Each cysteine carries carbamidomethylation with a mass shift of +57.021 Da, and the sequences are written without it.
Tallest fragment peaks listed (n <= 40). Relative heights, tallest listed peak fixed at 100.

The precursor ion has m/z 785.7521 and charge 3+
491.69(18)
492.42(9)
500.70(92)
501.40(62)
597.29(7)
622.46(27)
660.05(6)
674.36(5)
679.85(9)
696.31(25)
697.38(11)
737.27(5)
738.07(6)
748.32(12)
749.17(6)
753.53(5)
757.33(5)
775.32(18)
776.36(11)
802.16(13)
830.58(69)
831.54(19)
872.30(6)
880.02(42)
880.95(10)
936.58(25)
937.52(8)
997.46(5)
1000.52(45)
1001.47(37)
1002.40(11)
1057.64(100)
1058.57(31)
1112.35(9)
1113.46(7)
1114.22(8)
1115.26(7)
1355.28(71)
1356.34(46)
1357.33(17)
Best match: IKLELVGEDDAGDPKTGTAVAQK (confidence 0.99)
Formula: C101H171N27O37; Monoisotopic mass: 2354.2329 Da; Precursor error: +0.7 ppm; Share of listed intensity explained: 59%; Backbone bonds with an ion: 11 of 22; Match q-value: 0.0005; Order not fixed by the main ion series: L3-E4, E8-D9, A11-D13, P14-K15, G17-K23
Fragment annotation: y7 (674.36) | y8 (775.32) | y10 (1000.52) | y10++ (500.70) | y13++ (622.46) | y14++ (679.85) | y16++ (802.16) | y17++ (830.58) | y18++ (880.02) | y19++ (936.58) | y21++ (1057.64) | y22+++ (748.32) | b5 (597.29) | b6 (696.31) | b7 (753.53) | b9 (997.46) | b10 (1112.35) | y8-H2O (757.33) | b6 iso1 (697.38) | y8 iso1 (776.36) | b10 iso1 (1113.46)

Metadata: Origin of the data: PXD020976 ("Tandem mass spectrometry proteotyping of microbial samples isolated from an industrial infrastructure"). Enzyme used for proteolysis: trypsin. Instrument of acquisition: LTQ Orbitrap. Low-resolution MS/MS; allow 0.5 m/z on fragment masses.